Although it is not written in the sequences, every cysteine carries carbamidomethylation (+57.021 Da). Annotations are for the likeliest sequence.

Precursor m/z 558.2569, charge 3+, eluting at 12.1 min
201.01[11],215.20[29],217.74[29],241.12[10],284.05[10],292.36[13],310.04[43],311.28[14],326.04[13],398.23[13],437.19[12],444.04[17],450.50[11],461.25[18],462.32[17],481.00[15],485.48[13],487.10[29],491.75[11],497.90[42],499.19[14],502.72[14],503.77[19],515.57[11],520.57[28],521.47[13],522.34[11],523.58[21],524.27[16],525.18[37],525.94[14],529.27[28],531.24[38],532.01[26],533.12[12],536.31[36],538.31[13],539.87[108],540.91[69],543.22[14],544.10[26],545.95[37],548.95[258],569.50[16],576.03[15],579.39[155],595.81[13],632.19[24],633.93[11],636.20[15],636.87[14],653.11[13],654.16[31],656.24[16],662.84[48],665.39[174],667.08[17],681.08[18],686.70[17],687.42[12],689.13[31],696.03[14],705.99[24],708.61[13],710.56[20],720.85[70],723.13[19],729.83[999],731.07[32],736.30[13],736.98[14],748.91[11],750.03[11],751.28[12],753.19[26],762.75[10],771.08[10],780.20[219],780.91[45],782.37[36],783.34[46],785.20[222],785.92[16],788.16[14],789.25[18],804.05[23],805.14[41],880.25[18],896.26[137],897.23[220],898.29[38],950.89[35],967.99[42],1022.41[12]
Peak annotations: y_8++ 497.90 | y_11++ 665.39 | y_12++ 729.83 | y_13++ 780.20 | b_2+ 215.20 | y_4+ or y_9++ 579.39
Proposed sequence: LTEGDYGTKEEM(ox)QR
Confidence: secure
Calculated mass: 1671.7410 Da | Precursor error: +4.7 ppm | Intensity explained: 37% | Organism: Trichococcus patagoniensis | Order not fixed by the main ion series: G4-Y6, G7-R14

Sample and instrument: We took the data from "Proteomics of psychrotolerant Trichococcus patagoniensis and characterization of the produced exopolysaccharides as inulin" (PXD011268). The origin of the sample is Trichococcus patagoniensis. Protein cleavage by trypsin. MS2 spectra: CID, acquired on LTQ Orbitrap. Fragment masses are of low resolution, good to about 0.5 m/z.